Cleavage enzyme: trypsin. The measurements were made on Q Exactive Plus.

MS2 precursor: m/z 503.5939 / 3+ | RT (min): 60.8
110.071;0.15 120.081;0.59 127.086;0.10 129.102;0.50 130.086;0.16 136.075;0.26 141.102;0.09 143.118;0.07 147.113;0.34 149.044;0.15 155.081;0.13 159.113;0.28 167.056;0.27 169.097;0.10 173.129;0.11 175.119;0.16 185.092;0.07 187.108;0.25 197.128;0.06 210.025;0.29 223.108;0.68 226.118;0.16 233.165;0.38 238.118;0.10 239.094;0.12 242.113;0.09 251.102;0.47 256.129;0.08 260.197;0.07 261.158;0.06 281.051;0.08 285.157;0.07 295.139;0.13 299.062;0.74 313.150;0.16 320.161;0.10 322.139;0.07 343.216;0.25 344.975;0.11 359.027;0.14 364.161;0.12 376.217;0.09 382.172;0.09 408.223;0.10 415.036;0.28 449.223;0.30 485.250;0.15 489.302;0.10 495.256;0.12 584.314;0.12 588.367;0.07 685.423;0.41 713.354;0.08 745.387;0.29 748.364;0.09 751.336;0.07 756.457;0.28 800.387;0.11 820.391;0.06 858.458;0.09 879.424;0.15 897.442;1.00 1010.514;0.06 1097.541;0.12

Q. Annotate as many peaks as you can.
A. 110.071 (imm(H)), 129.102 (y1-H2O), 130.086 (y1-NH3), 147.113 (y1), 159.113 (a2), 169.097 (b2-H2O), 187.108 (b2), 226.118 (b3-H2O), 238.118 (PAS-H2O internal), 242.113 (SGP internal), 256.129 (PAS internal), 313.150 (SGPA internal), 449.223 (y8²⁺), 485.250 (y4), 584.314 (y5), 713.354 (y6), 800.387 (y7), 879.424 (y8-H2O), 897.442 (y8), 1010.514 (y9), 1097.541 (y10)

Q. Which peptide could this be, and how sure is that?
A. VSGPASIPSEVSNHK
How sure: confident, 99%
Not ruled out: -

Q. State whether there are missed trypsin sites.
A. None present.

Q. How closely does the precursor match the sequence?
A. The theoretical m/z is 503.5950, which gives an error of -2.1 ppm.